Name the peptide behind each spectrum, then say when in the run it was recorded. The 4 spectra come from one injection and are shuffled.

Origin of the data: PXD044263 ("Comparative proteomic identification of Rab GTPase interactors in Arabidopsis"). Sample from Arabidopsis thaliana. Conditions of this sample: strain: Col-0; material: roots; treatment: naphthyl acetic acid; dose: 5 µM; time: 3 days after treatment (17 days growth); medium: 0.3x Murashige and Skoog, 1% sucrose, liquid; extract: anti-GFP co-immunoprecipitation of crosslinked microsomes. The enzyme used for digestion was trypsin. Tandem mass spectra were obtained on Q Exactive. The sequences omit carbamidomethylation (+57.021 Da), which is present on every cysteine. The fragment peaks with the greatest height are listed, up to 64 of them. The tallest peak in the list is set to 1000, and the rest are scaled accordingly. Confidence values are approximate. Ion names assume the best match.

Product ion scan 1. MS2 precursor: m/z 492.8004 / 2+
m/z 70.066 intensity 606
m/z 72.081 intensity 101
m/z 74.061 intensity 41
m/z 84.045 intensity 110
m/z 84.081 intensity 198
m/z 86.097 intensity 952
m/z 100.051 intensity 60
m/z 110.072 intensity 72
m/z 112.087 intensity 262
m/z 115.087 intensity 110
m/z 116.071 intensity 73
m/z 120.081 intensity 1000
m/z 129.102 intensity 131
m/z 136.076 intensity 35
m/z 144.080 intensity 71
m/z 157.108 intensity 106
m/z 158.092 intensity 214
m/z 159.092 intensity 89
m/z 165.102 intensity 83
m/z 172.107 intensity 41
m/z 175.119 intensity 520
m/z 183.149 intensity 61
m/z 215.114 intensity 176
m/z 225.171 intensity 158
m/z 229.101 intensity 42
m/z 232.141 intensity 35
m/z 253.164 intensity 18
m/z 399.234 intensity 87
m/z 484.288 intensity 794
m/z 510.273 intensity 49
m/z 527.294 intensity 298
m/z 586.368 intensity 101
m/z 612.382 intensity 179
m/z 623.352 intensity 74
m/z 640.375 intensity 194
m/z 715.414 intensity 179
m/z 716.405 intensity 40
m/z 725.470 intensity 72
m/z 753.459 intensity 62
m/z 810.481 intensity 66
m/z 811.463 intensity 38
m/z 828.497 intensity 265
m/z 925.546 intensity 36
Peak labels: y1+ = 175.119 | y2+ = 232.141 | y5+ = 586.368 | y6+ = 715.414 | y7+ = 828.497 | b3+ = 399.234 | b4+ = 527.294 | b5+ = 640.375 | b6+ = 753.459 | b7+ = 810.481 | y1-H2O+ = 157.108 | y1-NH3+ = 158.092 | y2-NH3+ = 215.114 | y7-NH3+ = 811.463 | b2-NH3+ = 253.164 | b4-NH3+ = 510.273 | b5-NH3+ = 623.352 | a5+ = 612.382 | a6+ = 725.470 | precursor-NH3++ = 484.288 | Imm-E-H2O = 84.045 | Imm-L/I = 86.097 | Imm-R-NH3 = 112.087
Hits:
1. RLEQILGR	high
Retention time: 37.8 min

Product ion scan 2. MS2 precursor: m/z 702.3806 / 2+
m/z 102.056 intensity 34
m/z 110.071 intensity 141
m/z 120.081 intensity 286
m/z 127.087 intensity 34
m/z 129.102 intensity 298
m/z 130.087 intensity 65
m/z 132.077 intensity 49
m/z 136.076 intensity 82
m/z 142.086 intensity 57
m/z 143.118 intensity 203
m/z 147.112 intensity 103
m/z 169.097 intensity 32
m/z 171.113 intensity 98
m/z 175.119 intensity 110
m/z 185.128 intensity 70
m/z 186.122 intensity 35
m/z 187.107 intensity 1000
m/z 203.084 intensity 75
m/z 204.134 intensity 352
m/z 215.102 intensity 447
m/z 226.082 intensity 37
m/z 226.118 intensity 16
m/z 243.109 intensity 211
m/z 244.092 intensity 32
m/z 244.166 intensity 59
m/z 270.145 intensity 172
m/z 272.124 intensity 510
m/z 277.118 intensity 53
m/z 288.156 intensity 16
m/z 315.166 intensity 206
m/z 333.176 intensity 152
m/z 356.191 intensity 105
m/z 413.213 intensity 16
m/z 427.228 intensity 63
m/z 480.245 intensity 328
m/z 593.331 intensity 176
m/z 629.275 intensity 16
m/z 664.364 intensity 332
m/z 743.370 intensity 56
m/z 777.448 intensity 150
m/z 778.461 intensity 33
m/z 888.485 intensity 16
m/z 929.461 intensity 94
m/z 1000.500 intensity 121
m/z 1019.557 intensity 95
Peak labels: y1+ = 147.112 | y2+ = 204.134 | y3+ = 333.176 | y4+ = 480.245 | y5+ = 593.331 | y6+ = 664.364 | y7+ = 777.448 | y9+ = 1019.557 | b2+ = 215.102 | b3+ = 272.124 | y1-H2O+ = 129.102 | y1-NH3+ = 130.087 | y2-H2O+ = 186.122 | y3-H2O+ = 315.166 | y8-NH3+ = 888.485 | a2+ = 187.107 | internal-GL-CO = 143.118 | internal-GL = 171.113 | internal-IA = 185.128 | internal-NQ = 243.109 | internal-FE = 277.118 | internal-LNQ = 356.191 | internal-GLNQ = 413.213 | internal-NQIA = 427.228 | Imm-E = 102.056 | Imm-F = 120.081
Hits:
1. DVGLNQIALFEGK	high
Retention time: 74.9 min

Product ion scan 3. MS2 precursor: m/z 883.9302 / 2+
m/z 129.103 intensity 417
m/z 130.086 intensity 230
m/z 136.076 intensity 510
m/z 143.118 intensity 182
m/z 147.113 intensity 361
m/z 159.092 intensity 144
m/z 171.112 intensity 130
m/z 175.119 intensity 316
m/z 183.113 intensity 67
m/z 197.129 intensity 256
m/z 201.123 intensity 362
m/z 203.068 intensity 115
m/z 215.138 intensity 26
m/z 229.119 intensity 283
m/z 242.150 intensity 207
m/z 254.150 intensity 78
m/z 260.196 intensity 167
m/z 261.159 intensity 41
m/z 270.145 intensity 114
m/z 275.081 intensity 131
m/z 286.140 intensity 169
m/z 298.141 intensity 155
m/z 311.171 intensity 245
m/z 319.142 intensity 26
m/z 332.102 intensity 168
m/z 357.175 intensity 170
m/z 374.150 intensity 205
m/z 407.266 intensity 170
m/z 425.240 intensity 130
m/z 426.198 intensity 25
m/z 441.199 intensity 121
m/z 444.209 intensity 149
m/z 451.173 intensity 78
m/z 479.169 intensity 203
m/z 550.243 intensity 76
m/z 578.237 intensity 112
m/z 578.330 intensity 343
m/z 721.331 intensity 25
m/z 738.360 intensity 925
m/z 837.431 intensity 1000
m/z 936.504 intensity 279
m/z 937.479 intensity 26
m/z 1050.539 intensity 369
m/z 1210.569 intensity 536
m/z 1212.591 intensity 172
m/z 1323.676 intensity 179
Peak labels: y1+ = 147.113 | y2+ = 260.196 | y3+ = 407.266 | y5+ = 578.330 | y6+ = 738.360 | y7+ = 837.431 | y8+ = 936.504 | y9+ = 1050.539 | y10+ = 1210.569 | b3+ = 242.150 | b4+ = 357.175 | b5+ = 444.209 | y1-H2O+ = 129.103 | y1-NH3+ = 130.086 | y6-NH3+ = 721.331 | b5-H2O+ = 426.198 | internal-GL-CO = 143.118 | internal-GL = 171.112 | internal-SL-H2O = 183.113 | internal-SL = 201.123 | internal-DS = 203.068 | internal-LD = 229.119 | internal-FL = 261.159 | internal-CN = 275.081 | internal-GLD = 286.140 | internal-GNF = 319.142 | internal-CGN = 332.102 | internal-CNV = 374.150 | internal-CGNF = 479.169
Hits:
1. AGLDSLCNVVCGNFLK	high
Retention time: 79.3 min

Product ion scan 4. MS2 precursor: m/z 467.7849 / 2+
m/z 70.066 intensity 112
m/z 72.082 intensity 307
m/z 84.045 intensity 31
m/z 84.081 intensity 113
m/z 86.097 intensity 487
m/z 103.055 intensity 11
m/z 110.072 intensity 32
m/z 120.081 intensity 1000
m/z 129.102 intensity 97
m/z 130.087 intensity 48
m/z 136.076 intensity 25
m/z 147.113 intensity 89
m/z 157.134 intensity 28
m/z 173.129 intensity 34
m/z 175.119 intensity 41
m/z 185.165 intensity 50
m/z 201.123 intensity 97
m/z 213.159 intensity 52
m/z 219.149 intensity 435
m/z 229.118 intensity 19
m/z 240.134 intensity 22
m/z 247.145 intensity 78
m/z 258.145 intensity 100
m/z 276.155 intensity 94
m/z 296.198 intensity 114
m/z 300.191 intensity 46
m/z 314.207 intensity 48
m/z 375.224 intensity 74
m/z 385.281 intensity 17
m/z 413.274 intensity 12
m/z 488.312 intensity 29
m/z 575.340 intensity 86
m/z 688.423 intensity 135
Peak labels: y1+ = 147.113 | y2+ = 276.155 | y3+ = 375.224 | y4+ = 488.312 | y5+ = 575.340 | y6+ = 688.423 | b2+ = 247.145 | y1-H2O+ = 129.102 | y1-NH3+ = 130.087 | y2-H2O+ = 258.145 | a2+ = 219.149 | internal-IS-CO = 173.129 | internal-VI-CO = 185.165 | internal-IS = 201.123 | internal-VI = 213.159 | internal-VE = 229.118 | internal-ISL-H2O = 296.198 | internal-VIS = 300.191 | internal-ISL = 314.207 | internal-VISL = 413.274 | Imm-V = 72.082 | Imm-E-H2O = 84.045 | Imm-K-NH3 = 84.081 | Imm-L/I = 86.097 | Imm-F = 120.081
Hits:
1. FVISLVEK	high
Retention time: 61.1 min